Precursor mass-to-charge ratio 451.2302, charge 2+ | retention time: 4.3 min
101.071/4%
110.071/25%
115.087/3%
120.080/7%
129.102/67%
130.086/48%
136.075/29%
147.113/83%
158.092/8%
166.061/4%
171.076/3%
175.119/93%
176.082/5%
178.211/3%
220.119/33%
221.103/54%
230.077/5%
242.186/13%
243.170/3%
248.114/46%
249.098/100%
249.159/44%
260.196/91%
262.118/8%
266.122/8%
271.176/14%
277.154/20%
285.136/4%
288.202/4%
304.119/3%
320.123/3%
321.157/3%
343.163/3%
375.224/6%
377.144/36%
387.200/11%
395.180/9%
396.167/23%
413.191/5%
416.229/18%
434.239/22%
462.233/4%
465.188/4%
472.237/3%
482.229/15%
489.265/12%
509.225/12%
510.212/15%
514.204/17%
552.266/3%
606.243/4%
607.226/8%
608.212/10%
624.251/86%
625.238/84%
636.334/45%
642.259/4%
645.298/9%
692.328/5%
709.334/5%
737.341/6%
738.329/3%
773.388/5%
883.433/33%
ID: QHFNDLK (50%) / QHFNDIK (50%)
The sequence fits with Ile and with Leu.
Marked peaks for the first candidate:
101.071/4% <a1>
110.071/25% <Imm-H>
115.087/3% <n/a>
120.080/7% <Imm-F>
129.102/67% <y1-H2O>
130.086/48% <y1-NH3>
136.075/29% <n/a>
147.113/83% <y1>
158.092/8% <n/a>
166.061/4% <n/a>
171.076/3% <n/a>
175.119/93% <n/a>
176.082/5% <n/a>
178.211/3% <n/a>
220.119/33% <n/a>
221.103/54% <n/a>
230.077/5% <int(ND)>
242.186/13% <y2-H2O>
243.170/3% <y2-NH3>
248.114/46% <b2-H2O>
249.098/100% <b2-NH3>
249.159/44% <n/a>
260.196/91% <y2>
262.118/8% <int(FN)>
266.122/8% <b2>
271.176/14% <n/a>
277.154/20% <n/a>
285.136/4% <int(HF)>
288.202/4% <n/a>
304.119/3% <n/a>
320.123/3% <n/a>
321.157/3% <n/a>
343.163/3% <n/a>
375.224/6% <y3>
377.144/36% <int(FND)>
387.200/11% <y6 2+>
395.180/9% <b3-H2O>
396.167/23% <b3-NH3>
413.191/5% <b3>
416.229/18% <n/a>
434.239/22% <n/a>
462.233/4% <n/a>
465.188/4% <n/a>
472.237/3% <y4-NH3>
482.229/15% <n/a>
489.265/12% <y4>
509.225/12% <b4-H2O>
510.212/15% <b4-NH3>
514.204/17% <int(HFND)>
552.266/3% <n/a>
606.243/4% <n/a>
607.226/8% <n/a>
608.212/10% <n/a>
624.251/86% <b5-H2O>
625.238/84% <b5-NH3>
636.334/45% <y5>
642.259/4% <b5>
645.298/9% <n/a>
692.328/5% <n/a>
709.334/5% <n/a>
737.341/6% <b6-H2O>
738.329/3% <n/a>
773.388/5% <y6>
883.433/33% <n/a>

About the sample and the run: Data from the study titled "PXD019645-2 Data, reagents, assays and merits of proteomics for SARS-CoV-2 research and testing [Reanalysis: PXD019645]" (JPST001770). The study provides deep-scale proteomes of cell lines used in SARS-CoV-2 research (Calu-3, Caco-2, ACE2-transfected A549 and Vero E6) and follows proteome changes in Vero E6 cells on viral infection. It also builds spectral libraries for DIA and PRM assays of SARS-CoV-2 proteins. Proteins were cut into peptides with trypsin. Instrument for these spectra: Orbitrap Fusion Lumos.